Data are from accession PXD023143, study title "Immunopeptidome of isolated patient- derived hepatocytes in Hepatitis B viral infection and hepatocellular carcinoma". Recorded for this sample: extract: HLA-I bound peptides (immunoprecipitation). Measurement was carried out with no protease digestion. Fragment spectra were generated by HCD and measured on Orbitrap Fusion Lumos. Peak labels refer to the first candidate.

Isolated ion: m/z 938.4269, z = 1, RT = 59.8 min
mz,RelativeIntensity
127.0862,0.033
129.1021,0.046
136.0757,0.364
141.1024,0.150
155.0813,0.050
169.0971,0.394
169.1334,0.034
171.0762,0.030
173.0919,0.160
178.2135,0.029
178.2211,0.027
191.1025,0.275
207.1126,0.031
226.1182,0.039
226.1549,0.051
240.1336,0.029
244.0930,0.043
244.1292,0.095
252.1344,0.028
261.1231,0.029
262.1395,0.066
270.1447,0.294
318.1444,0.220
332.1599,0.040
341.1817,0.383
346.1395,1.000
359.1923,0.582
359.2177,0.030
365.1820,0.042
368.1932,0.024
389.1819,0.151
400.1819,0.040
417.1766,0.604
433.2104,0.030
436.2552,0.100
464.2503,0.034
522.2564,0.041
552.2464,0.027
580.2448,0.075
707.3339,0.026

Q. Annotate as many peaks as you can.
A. 191.1025 [y2 +TA] | 262.1395 [y3 +A] | 359.1923 [y4 +P] | 522.2564 [y5 +Y] | 346.1395 [b3 +[-17.0265]-QAY] | 417.1766 [b4 +A] | 580.2448 [b5 +Y] | 173.0919 [y2-H2O] | 244.1292 [y3-H2O] | 341.1817 [y4-H2O] | 155.0813 [a2] | 318.1444 [a3] | 389.1819 [a4] | 552.2464 [a5] | 141.1024 [internal PA-CO] | 169.0971 [internal PA] | 252.1344 [internal PAT-H2O] | 261.1231 [internal YP] | 270.1447 [internal PAT] | 332.1599 [internal AYP] | 433.2104 [internal YPAT] | 136.0757 [Imm-Y]

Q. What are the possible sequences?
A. [-17.0265]-QAYAYPATA (99%)

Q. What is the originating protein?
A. Probable ATP-dependent RNA helicase DDX5 (DDX5, P17844), residues 591 to 599.

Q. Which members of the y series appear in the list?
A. y2, y3, y4 and y5.

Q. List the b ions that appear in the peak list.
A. b3, b4 and b5.